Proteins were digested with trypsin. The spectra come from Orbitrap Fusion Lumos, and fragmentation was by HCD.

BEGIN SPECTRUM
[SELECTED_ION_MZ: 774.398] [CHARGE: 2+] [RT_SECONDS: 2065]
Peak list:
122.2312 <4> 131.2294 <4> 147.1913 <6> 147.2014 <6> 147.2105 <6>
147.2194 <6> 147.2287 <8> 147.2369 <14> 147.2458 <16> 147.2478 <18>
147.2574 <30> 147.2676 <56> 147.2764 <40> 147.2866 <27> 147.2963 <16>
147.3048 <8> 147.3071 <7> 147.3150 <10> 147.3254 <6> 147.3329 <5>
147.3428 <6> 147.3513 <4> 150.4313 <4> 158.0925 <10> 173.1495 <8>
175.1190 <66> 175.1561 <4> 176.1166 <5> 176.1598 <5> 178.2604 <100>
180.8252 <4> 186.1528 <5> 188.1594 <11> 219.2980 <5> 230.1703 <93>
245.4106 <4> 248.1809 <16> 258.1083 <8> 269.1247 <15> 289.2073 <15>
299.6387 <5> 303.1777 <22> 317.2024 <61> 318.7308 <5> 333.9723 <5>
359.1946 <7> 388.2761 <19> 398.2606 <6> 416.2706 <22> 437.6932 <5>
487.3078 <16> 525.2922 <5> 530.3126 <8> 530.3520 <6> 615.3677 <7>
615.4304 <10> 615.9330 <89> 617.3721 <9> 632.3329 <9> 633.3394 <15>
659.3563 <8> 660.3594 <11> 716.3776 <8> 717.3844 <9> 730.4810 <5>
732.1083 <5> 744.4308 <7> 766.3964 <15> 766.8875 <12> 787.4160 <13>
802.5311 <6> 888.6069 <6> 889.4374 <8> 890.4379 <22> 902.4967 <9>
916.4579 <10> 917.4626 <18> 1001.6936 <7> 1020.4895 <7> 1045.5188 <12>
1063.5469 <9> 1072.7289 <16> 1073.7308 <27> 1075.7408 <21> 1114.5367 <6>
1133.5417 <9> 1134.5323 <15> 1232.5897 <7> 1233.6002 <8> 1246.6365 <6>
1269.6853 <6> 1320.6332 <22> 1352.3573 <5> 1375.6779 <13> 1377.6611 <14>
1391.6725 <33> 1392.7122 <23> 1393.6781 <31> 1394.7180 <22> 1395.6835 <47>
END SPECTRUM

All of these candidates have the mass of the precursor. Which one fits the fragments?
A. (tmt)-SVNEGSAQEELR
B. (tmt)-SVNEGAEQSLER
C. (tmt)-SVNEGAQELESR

The answer is B. Matched b and y ions by option: 7 for A, 10 for B and 8 for C.

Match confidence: secure
Fragment ions:
  158.09 y1-NH3
  175.12 y1
  230.17 tag ion
  289.21 a1
  317.20 b1
  388.28 a2
  398.26 b2-H2O
  416.27 b2
  530.31 b3
  632.33 y5
  659.36 b4
  716.38 b5
  787.42 b6
  889.44 y8
  916.46 b7